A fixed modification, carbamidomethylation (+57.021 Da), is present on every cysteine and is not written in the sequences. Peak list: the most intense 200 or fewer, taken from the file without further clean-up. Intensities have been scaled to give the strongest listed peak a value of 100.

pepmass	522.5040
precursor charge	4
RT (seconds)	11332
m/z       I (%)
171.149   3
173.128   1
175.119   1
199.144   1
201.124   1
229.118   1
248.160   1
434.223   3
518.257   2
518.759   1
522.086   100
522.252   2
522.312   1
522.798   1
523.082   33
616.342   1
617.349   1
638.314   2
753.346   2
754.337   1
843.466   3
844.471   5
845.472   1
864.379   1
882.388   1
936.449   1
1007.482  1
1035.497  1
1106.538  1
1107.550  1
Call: VGDEVHVALDAVEDGFGETK (90%)
PTMs: none | Chemical formula: C90H139N23O34 | Calculated monoisotopic mass: 2085.9855 Da | Precursor mass error: +0.7 ppm | Share of listed intensity explained: 10% | Bond coverage: 7 of 19 | Protein: 30S ribosomal protein S1 (rpsA, Q88M03) | Position in protein: 82-101 | Taxon: Pseudomonas putida | Measured neutral mass: 2085.987 Da
Matched peaks: 201.12: EV-CO internal | 229.12: EV internal | 248.16: y2 | 434.22: y4 | 518.26: b10++ | 518.76: b10++ isotope | 638.31: y6 | 753.35: y7 | 864.38: y8-H2O | 882.39: y8 | 1035.50: b10 | 1106.54: b11 | 1107.55: b11 isotope

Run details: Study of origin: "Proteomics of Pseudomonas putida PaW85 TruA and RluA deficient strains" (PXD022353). Sample: Pseudomonas putida KT2440. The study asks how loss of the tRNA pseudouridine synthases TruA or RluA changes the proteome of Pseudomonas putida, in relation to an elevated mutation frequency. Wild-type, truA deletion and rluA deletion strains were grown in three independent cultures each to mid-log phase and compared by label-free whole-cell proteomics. Recorded for this sample: strain: PaW85 (KT2440 isogenic); material: whole cells; genotype: wild type; medium: M9 glucose + casamino acids; time: mid-log phase. Digestion was done with trypsin. Measured on LTQ Orbitrap XL.